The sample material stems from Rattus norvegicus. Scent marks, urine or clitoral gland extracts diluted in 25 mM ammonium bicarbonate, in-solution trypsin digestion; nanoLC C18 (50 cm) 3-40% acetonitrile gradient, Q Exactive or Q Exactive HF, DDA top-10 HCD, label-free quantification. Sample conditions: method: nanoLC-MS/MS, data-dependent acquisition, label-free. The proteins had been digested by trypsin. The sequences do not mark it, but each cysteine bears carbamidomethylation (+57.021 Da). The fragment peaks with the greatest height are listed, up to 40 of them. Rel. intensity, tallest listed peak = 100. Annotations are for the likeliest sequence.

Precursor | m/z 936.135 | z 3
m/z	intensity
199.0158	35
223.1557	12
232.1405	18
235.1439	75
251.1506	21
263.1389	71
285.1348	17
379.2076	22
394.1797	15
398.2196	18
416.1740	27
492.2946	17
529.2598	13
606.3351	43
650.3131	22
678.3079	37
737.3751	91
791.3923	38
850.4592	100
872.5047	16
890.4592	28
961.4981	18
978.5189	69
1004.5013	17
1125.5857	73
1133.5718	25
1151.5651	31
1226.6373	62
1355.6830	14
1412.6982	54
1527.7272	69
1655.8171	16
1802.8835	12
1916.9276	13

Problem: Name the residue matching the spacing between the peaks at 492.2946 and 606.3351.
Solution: The gap comes to 114.0405. The residue that fits is asparagine (N), residue mass 114.0429.

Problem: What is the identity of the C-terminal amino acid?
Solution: R (arginine).

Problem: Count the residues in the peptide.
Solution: Residues: 23.

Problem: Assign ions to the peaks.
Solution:
223.16  int(HL-28)
232.14  y2
235.14  a2
251.15  int(HL)
263.14  b2
285.13  int(FH)
379.21  y3
394.18  b3
398.22  int(FHL)
416.17  int(MFH)
492.29  y4
529.26  int(MFHL)
606.34  y5
650.31  a5
678.31  b5
737.38  y6
791.39  b6
850.46  y7
890.46  b7
961.50  y8-17
978.52  y8
1004.50  b8
1125.59  y9
1133.57  y19^2
1151.57  b9
1226.64  y10
1355.68  y11
1412.70  y12
1527.73  y13
1655.82  y14
1802.88  y15
1916.93  y16

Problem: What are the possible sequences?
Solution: YVMFHLVNFKDGETFQLMNLFGR - 99%

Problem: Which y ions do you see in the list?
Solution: y2, y3, y4, y5, y6, y7, y8, y9, y10, y11, y12, y13, y14, y15, y16 and y19.

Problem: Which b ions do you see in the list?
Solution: b2, b3, b5, b6, b7, b8 and b9.